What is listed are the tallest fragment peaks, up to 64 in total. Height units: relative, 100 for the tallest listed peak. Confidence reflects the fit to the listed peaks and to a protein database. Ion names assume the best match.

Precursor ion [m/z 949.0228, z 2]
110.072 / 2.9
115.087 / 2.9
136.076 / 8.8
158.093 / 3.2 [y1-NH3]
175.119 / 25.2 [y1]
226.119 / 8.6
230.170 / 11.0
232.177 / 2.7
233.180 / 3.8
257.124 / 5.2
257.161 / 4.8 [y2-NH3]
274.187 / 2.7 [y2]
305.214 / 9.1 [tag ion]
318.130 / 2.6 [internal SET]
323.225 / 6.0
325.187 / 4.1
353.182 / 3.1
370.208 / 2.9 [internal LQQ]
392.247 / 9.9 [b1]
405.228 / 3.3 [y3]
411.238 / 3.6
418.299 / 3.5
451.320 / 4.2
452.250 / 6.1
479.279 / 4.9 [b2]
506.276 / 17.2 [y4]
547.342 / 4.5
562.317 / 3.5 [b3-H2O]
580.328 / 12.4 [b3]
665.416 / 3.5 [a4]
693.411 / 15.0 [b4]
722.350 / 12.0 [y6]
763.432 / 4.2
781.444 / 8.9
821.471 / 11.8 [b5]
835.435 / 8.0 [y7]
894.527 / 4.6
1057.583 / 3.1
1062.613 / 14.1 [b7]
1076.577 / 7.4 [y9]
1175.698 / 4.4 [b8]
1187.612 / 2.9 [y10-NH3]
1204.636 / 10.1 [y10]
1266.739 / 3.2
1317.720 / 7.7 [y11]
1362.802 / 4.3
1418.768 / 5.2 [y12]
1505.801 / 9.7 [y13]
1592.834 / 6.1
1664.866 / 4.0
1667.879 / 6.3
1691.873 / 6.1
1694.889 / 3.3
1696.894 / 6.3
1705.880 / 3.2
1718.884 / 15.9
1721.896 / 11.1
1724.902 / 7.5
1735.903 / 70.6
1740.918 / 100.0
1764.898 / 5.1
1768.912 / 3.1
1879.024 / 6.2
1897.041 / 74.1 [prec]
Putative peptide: (tmtpro)-SSTLQQLISETMVR
Conf.: 0.99
Formula: C74[13C]7H142N20[15N]2O27S; Explained intensity: 44%; Bonds covered: 11 of 13; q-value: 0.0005; Species: Homo sapiens; Observed mass: 1896.031 Da

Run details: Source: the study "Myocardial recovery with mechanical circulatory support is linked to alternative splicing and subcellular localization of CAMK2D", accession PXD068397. Sampled organism(s): Homo sapiens. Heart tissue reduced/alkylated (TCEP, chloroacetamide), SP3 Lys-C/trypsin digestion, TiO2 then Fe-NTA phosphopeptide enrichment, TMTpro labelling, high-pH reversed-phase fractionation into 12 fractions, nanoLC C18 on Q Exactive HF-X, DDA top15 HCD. Proteins were cut into peptides with trypsin. Instrument: Q Exactive HF-X. Charge deconvolution was applied to those fragments whose charge was readable.